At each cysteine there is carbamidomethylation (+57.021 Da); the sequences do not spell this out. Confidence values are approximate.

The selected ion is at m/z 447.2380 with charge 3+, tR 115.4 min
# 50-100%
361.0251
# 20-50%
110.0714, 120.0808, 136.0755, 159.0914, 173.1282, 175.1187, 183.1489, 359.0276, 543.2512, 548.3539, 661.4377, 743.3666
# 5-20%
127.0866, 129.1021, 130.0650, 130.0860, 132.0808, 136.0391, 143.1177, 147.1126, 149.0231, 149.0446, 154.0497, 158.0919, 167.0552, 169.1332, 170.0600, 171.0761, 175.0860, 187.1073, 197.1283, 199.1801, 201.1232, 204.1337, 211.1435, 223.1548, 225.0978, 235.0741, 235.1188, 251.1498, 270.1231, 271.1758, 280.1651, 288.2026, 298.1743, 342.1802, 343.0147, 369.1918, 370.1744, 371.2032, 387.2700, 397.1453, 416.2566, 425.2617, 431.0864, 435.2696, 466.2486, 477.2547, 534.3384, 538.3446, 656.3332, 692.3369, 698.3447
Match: WTVPLSLGDSHK - secure
Formula: C61H94N16O18; Monoisotopic mass: 1338.6932 Da; Bonds covered: 6 of 11; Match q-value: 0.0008; Residues the ladder does not order: W1-V3, P4-L5, G8-D9, S10-H11
Interpreted peaks: 110.0714 H immonium, 129.1021 y1-H2O, 130.0860 y1-NH3, 147.1126 y1, 159.0914 W immonium, 270.1231 b2-H2O, 280.1651 internal-TVP-H2O, 298.1743 internal-TVP, 369.1918 b3-H2O, 371.2032 y3, 397.1453 internal-GDSH, 466.2486 b4-H2O, 477.2547 y9++, 543.2512 y5, 656.3332 y6, 743.3666 y7

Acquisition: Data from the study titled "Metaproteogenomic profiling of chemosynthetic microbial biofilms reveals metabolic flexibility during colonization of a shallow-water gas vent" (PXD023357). Recorded for this sample: organism: microbial mat metagenome (Epsilon- and Gammaproteobacteria); material: filamentous microbial biofilm; setting: shallow-water marine gas vent, about 3 m depth; extract: total protein, Laemmli buffer and urea, in-gel trypsin digest; method: label-free nanoLC-MS/MS, C18, Q Exactive HF, data-dependent acquisition. Digest: trypsin.